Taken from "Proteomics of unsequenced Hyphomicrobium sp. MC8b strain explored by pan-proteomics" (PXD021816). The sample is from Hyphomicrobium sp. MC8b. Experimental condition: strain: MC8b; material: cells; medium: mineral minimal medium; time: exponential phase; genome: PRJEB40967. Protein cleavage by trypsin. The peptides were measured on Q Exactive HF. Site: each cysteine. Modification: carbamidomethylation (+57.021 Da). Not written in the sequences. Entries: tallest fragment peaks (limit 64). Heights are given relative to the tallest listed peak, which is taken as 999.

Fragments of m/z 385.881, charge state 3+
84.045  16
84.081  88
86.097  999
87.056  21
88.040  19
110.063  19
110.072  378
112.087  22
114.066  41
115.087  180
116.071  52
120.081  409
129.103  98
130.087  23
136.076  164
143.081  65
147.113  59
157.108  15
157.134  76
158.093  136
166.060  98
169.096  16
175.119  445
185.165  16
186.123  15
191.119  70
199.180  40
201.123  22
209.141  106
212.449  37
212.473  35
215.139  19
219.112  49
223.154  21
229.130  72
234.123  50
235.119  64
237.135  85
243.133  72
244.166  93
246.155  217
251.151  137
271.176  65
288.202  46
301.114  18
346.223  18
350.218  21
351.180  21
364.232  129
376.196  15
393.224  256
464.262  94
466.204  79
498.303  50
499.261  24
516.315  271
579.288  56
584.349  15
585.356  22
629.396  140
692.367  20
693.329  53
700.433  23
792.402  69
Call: ILHVNDAFAR, probability 95%
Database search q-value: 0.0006
Observed mass: 1154.621 Da
Peak annotations: 175.119 y1 | 246.155 y2 | 393.224 y3 | 464.262 y4 | 579.288 y5 | 693.329 y6 | 792.402 y7 | 364.232 b3 | 692.367 b6 | 157.108 y1-H2O | 158.093 y1-NH3 | 229.130 y2-NH3 | 376.196 y3-NH3 | 346.223 b3-H2O | 199.180 a2 | 191.119 internal-AF-CO | 209.141 internal-HV-CO | 219.112 internal-AF | 223.154 internal-LH-CO | 237.135 internal-HV | 251.151 internal-LH | 301.114 internal-NDA | 350.218 internal-LHV | 351.180 internal-HVN | 466.204 internal-HVND | 86.097 imm L/I | 87.056 imm N | 88.040 imm D | 110.072 imm H | 112.087 imm R-NH3 | 120.081 imm F